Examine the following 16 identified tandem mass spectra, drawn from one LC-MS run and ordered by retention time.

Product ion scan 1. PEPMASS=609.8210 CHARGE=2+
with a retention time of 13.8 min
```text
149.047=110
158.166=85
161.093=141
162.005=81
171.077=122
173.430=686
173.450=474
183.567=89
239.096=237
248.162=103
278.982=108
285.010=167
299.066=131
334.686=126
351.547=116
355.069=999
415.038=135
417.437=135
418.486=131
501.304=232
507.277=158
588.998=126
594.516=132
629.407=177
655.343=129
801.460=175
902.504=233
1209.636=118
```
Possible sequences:
- STQTGDKPGVTK | high, 90%
Error: +1.9 ppm
Bonds covered: 5 of 11
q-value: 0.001
Explained peaks:
248.162  y2
501.304  y5
629.407  y6
801.460  y8
902.504  y9
507.277  y10-NH3(2+)
171.077  b2-H2O
161.093  a2

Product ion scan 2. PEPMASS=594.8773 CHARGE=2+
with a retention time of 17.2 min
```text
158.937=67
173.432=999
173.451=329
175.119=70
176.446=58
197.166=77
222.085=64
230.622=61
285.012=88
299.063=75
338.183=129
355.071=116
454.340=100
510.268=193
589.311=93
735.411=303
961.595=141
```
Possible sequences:
- KVLLPKPEHK | high, 90%
Error: +0.9 ppm
Bonds covered: 3 of 9
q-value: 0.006
Explained peaks:
510.268  y4
735.411  y6
961.595  y8
454.340  b4
589.311  internal PKPEH

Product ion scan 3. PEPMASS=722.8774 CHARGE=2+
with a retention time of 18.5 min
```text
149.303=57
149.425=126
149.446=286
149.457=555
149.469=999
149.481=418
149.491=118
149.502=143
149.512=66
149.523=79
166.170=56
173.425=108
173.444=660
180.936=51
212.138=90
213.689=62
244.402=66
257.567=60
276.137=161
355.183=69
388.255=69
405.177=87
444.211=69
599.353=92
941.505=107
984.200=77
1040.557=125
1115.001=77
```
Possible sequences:
- M[Oxidation]KEVVENPNAAVK | high, 90%
Error: +0.7 ppm
Bonds covered: 5 of 12
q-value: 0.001
Explained peaks:
388.255  y4
599.353  y6
941.505  y9
1040.557  y10
276.137  b2
405.177  b3
212.138  b2-CH4SO

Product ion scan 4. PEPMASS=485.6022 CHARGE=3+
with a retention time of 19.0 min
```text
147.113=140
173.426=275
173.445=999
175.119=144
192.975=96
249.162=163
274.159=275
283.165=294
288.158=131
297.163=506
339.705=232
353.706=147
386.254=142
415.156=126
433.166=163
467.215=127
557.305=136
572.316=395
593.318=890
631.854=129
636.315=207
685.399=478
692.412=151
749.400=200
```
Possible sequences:
- EGRIHILGEM[Oxidation]RK | high, 90%
Error: +1.6 ppm
Bonds covered: 4 of 11
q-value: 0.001
Explained peaks:
147.113  y1
636.315  y5
749.400  y6
593.318  b5
297.163  b5(2+)
353.706  b6(2+)
386.254  y3-CH4SO
572.316  y5-CH4SO
685.399  y6-CH4SO
288.158  b5-H2O(2+)

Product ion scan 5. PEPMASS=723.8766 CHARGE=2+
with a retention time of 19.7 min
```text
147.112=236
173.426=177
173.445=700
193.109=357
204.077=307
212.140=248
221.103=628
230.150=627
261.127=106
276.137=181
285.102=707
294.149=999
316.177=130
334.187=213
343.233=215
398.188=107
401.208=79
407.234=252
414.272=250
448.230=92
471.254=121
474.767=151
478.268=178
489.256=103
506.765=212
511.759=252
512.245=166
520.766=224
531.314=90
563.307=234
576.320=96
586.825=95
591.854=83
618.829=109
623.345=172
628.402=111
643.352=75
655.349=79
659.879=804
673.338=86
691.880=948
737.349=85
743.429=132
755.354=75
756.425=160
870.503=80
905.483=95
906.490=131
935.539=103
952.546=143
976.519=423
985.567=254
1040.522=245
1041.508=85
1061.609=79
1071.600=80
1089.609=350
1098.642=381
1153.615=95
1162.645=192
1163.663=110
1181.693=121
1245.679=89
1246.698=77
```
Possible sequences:
- HM[Oxidation]INKDTLAIM[Oxidation]K | very high, 99%
Error: +1.1 ppm
Bonds covered: 9 of 11
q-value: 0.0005
Explained peaks:
147.112  y1
294.149  y2
407.234  y3
478.268  y4
935.539  y8
1162.645  y10
655.349  y11(2+)
285.102  b2
398.188  b3
755.354  b6
1040.522  b9
520.766  b9(2+)
1153.615  b10
230.150  y2-CH4SO
276.137  y2-H2O
343.233  y3-CH4SO
414.272  y4-CH4SO
628.402  y6-CH4SO
743.429  y7-CH4SO
985.567  y9-CH4SO
623.345  y11-CH4SO(2+)
221.103  b2-CH4SO
334.187  b3-CH4SO
448.230  b4-CH4SO
737.349  b6-H2O
905.483  b8-CH4SO
976.519  b9-CH4SO
511.759  b9-H2O(2+)
512.245  b9-NH3(2+)
1089.609  b10-CH4SO
691.880  p-CH4SO(2+)
401.208  internal DTLA

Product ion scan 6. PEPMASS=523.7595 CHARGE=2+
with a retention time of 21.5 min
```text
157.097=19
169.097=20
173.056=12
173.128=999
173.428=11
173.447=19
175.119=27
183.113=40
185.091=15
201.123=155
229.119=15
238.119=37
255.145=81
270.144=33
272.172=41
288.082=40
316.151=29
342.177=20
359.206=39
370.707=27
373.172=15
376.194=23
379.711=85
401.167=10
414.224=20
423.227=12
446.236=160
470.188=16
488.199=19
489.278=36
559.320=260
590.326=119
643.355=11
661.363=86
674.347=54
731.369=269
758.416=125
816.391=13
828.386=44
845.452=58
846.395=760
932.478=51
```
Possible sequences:
- SIDGDISSPR | very high, 99%
Error: +0.4 ppm
Bonds covered: 8 of 9
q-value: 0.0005
Explained peaks:
175.119  y1
272.172  y2
359.206  y3
446.236  y4
559.320  y5
674.347  y6
731.369  y7
846.395  y8
201.123  b2
316.151  b3
373.172  b4
488.199  b5
255.145  y2-NH3
342.177  y3-NH3
828.386  y8-H2O
183.113  b2-H2O
470.188  b5-H2O
173.128  a2
157.097  internal SP-CO
173.056  internal DG
185.091  internal SP
229.119  internal ID
288.082  internal DGD
401.167  internal IDGD

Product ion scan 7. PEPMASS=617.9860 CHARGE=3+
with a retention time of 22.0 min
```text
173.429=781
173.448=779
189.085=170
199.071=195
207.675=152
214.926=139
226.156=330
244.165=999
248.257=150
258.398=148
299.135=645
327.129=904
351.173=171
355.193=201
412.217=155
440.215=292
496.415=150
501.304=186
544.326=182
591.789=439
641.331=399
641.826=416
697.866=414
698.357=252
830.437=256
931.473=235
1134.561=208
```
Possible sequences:
- ESGALLVGGHTVDDKEPK | high, 90%
Error: -0.7 ppm
Bonds covered: 7 of 17
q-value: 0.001
Explained peaks:
244.165  y2
501.304  y4
830.437  y7
931.473  y8
591.789  y11(2+)
641.331  y12(2+)
697.866  y13(2+)
226.156  y2-H2O
355.193  y3-H2O
199.071  b2-H2O
327.129  b4-H2O
440.215  b5-H2O
189.085  a2
641.826  y12(2+) isotope

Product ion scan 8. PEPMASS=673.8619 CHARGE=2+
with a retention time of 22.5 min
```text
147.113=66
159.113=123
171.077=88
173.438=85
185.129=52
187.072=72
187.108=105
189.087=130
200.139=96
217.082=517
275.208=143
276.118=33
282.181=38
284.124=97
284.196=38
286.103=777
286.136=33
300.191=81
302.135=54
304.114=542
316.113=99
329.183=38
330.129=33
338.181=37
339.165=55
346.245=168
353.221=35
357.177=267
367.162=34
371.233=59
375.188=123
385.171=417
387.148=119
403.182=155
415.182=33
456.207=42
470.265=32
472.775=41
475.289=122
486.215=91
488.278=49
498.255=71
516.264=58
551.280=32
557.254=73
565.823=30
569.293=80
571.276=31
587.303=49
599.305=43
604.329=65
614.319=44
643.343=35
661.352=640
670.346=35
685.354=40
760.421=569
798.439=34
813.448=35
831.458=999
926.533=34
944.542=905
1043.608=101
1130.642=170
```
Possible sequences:
- TDSVLAVGEEAKK | very high, 99%
Error: +0.3 ppm
Bonds covered: 11 of 12
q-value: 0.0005
Explained peaks:
147.113  y1
275.208  y2
346.245  y3
475.289  y4
604.329  y5
661.352  y6
760.421  y7
831.458  y8
944.542  y9
472.775  y9(2+)
1043.608  y10
1130.642  y11
565.823  y11(2+)
217.082  b2
304.114  b3
403.182  b4
516.264  b5
587.303  b6
643.343  y6-H2O
813.448  y8-H2O
926.533  y9-H2O
286.103  b3-H2O
385.171  b4-H2O
498.255  b5-H2O
569.293  b6-H2O
189.087  a2
276.118  a3
375.188  a4
159.113  internal SV-CO
185.129  internal LA
187.072  internal GE
187.108  internal SV
200.139  internal AK
282.181  internal SVL-H2O
284.124  internal DSV-H2O
284.196  internal VLA
300.191  internal SVL
302.135  internal DSV
316.113  internal GEE
329.183  internal EAK
330.129  internal EEA
357.177  internal AVGE
387.148  internal GEEA
415.182  internal VGEE

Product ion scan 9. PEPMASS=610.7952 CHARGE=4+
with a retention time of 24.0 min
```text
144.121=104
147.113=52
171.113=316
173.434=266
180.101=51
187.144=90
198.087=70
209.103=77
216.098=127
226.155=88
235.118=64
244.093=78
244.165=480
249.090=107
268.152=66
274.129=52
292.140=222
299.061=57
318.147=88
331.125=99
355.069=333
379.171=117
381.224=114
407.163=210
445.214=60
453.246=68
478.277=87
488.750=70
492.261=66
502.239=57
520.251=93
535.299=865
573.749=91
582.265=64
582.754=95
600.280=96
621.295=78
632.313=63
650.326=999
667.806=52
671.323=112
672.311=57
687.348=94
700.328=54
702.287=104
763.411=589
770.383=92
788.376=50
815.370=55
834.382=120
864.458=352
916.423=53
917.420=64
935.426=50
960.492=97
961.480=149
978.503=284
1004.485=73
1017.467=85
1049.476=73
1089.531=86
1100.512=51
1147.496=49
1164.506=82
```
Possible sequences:
- GLM[Oxidation]TTIHAYTNDQNTLDGPHPK | very high, 99%
Error: +1.2 ppm
Bonds covered: 14 of 21
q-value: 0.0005
Explained peaks:
147.113  y1
244.165  y2
381.224  y3
478.277  y4
535.299  y5
268.152  y5(2+)
650.326  y6
763.411  y7
864.458  y8
978.503  y9
171.113  b2
318.147  b3
770.383  b7
1004.485  b9
667.806  b12(2+)
226.155  y2-H2O
632.313  y6-H2O
960.492  y9-H2O
961.480  y9-NH3
1089.531  y10-NH3
502.239  b5-H2O
198.087  internal TN-H2O
209.103  internal HA
216.098  internal TN
235.118  internal PH
244.093  internal DQ
249.090  internal M[Oxidation]T
292.140  internal GPH
331.125  internal TND
453.246  internal TTIH

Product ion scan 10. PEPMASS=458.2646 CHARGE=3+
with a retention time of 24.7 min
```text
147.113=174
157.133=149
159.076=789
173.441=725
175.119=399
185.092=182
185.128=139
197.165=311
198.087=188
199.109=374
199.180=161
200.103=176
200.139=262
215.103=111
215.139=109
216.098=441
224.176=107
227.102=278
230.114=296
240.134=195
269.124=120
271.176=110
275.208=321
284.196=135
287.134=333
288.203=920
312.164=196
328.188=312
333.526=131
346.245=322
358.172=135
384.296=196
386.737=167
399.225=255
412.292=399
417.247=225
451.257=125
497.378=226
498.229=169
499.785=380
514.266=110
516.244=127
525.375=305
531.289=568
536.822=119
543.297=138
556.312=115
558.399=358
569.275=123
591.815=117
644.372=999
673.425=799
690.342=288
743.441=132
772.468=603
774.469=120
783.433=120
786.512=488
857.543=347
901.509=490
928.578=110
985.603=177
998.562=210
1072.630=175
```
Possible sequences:
- TGAASGAAIDVLAKK | very high, 99%
Error: -0.2 ppm
Bonds covered: 12 of 14
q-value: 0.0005
Explained peaks:
147.113  y1
275.208  y2
346.245  y3
558.399  y5
673.425  y6
786.512  y7
857.543  y8
928.578  y9
985.603  y10
1072.630  y11
536.822  y11(2+)
159.076  b2
230.114  b3
516.244  b7
498.229  b7-H2O
198.087  internal ASG-H2O
200.103  internal GAA
216.098  internal ASG
284.196  internal VLA
287.134  internal GAAS
328.188  internal IDV
399.225  internal AIDV
Likely co-fragmented peptide: KIIGLTNSPEKLNEIR [z=4] - y1 175.119, y2 288.203, b4 412.292, y3 417.247, b5 525.375, y4 531.289, y5 644.372, y6 772.468, y7 901.509, y8 998.562

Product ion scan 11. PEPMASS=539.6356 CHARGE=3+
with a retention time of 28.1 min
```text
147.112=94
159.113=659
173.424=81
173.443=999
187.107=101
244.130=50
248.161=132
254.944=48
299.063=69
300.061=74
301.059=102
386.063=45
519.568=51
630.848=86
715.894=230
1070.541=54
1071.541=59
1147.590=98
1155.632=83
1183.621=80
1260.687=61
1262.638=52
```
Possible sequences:
- SVGIIDIDRETGITK | high, 90%
Error: +4.2 ppm
Bonds covered: 6 of 14
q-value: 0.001
Explained peaks:
147.112  y1
248.161  y2
1147.590  y10
1260.687  y11
630.848  y11(2+)
715.894  y13(2+)
187.107  b2
244.130  b3
159.113  a2

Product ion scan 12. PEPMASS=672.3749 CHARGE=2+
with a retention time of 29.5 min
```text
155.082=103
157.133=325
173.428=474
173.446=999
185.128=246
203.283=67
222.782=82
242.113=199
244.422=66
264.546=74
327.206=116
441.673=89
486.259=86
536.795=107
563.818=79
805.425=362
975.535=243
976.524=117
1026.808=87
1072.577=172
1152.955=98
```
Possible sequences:
- AISPGISTLELDK | high, 90%
Error: +0.6 ppm
Bonds covered: 4 of 12
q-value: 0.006
Explained peaks:
805.425  y7
975.535  y9
1072.577  y10
536.795  y10(2+)
185.128  b2
486.259  y4-H2O
157.133  a2
242.113  internal SPG

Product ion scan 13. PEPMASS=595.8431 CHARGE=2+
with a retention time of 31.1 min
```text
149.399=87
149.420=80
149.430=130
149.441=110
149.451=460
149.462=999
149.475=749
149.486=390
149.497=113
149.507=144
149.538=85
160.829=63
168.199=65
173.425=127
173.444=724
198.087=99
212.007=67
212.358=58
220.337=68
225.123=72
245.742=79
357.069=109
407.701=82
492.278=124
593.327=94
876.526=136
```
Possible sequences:
- GSAVALVTPFTK | high, 90%
Error: +0.8 ppm
Bonds covered: 3 of 11
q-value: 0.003
Explained peaks:
492.278  y4
593.327  y5
876.526  y8
198.087  b3-H2O

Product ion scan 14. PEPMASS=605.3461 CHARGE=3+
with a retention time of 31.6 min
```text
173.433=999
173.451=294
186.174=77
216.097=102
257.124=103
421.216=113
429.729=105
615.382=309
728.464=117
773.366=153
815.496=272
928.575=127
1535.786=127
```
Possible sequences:
- TNM[Oxidation]KPNAILSLGAQVLK | high, 90%
Error: +1.8 ppm
Bonds covered: 6 of 16
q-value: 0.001
Explained peaks:
615.382  y6
728.464  y7
815.496  y8
928.575  y9
216.097  b2
773.366  b7
257.124  internal GAQ

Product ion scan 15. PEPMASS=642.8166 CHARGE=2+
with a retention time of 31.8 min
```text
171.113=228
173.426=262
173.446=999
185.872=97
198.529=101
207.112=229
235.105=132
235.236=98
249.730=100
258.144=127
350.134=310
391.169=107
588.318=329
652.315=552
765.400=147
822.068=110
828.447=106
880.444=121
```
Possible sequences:
- AVSFDIPFM[Oxidation]NK | high, 90%
Error: -2.6 ppm
Bonds covered: 4 of 10
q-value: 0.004
Explained peaks:
652.315  y5
765.400  y6
171.113  b2
258.144  b3
391.169  y3-NH3
588.318  y5-CH4SO
350.134  internal SFD

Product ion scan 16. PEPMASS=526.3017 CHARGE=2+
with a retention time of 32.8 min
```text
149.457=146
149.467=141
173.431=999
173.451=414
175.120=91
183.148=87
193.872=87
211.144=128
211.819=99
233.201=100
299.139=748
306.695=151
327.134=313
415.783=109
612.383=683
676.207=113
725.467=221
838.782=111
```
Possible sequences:
- YYLPILNR | high, 90%
Error: +2.5 ppm
Bonds covered: 3 of 7
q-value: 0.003
Explained peaks:
175.120  y1
612.383  y5
306.695  y5(2+)
725.467  y6
327.134  b2
299.139  a2
183.148  internal LP-CO
211.144  internal LP

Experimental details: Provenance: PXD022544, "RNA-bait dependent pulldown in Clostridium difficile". organism=Clostridioides difficile 630. RNA-binding proteins of Clostridium difficile strain 630 were captured from cell lysate with biotinylated bait RNAs on streptavidin beads and identified by mass spectrometry. Sample conditions: strain: 630; material: cell lysate; extract: RNA-bait pull-down eluate (streptavidin beads). The digestion used trypsin. The fragmentation method was HCD, and the measurements were made on Orbitrap Fusion.